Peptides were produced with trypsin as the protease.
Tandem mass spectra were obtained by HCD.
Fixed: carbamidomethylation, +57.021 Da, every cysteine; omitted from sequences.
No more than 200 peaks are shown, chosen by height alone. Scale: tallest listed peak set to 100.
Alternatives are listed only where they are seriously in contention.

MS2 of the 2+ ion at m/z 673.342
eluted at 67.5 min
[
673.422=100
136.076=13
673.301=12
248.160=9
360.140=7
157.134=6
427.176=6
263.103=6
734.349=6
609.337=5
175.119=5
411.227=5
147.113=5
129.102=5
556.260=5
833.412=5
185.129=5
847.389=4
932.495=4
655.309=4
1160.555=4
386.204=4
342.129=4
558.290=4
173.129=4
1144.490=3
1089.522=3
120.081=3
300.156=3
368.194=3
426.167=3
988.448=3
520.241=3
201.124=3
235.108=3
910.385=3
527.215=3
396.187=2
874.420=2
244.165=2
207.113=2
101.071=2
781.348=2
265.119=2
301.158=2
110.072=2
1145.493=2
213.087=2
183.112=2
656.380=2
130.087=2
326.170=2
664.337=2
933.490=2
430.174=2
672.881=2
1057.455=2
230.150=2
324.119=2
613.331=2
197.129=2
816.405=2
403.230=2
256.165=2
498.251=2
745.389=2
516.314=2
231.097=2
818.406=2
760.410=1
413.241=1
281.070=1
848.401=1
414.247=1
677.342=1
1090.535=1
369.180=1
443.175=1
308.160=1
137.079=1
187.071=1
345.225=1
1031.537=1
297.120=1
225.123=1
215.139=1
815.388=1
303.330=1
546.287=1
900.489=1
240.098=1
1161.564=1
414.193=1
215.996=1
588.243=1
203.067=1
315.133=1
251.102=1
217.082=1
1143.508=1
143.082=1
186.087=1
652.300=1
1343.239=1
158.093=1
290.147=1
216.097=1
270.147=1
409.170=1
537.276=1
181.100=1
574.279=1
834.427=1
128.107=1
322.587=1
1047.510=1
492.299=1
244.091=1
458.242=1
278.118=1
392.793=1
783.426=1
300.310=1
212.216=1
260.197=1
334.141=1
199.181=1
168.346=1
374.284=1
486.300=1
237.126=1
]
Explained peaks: 147.113 y1 +K, 546.287 y5, 677.342 y6 +M, 734.349 y7 +G, 833.412 y8 +V, 932.495 y9 +V, 1031.537 y10 +V, 187.071 b2 +EG, 315.133 b4 +AG, 414.193 b5 +V, 129.102 y1-18, 130.087 y1-17, 816.405 y8-17, 458.242 y9-17(2+), 240.098 b3-18, 297.120 b4-18, 396.187 b5-18, 386.204 a5, 664.337 p-18(2+), 933.490 y9 isotope
Best match: EGAGVVVGMGENVK [0.90]
Modified residues: none | Calculated mass: 1344.6708 Da | Cleavages seen: 8 of 13 | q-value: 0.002 | Order not shown by the fragments: E1-G2, A3-G4, G10-V13